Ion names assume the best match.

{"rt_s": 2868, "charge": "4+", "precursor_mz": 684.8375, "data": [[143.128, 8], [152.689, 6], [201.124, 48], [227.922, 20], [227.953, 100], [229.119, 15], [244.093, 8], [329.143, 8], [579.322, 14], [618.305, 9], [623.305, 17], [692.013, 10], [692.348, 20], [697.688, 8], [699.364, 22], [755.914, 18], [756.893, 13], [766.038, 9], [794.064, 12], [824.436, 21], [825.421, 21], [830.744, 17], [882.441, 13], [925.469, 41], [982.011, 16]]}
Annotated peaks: 201.12 a2 | 229.12 b2 | 244.09 DQ internal | 579.32 y4 | 697.69 y17+++ | 699.36 y11++ | 755.91 y12++ | 794.06 y20+++ | 824.44 y13++ | 925.47 y15++ | 982.01 y16++
Top hit: DLQSSDQLSDHIASLFREDQIYR (prob. 90%)
Chemical formula: C117H182N34O42
Calculated mass: 2735.3151 Da
Mass error: +2.1 ppm
Intensity explained: 45%
Cleavages seen: 9 of 22
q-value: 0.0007
Precursor neutral mass: 2735.321 Da

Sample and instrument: The study covers Mus musculus and Heterocephalus glaber. Sample details: extract: in-gel tryptic digest. The proteins had been digested by trypsin. Spectra from Orbitrap Exploris 480, fragmentation method HCD.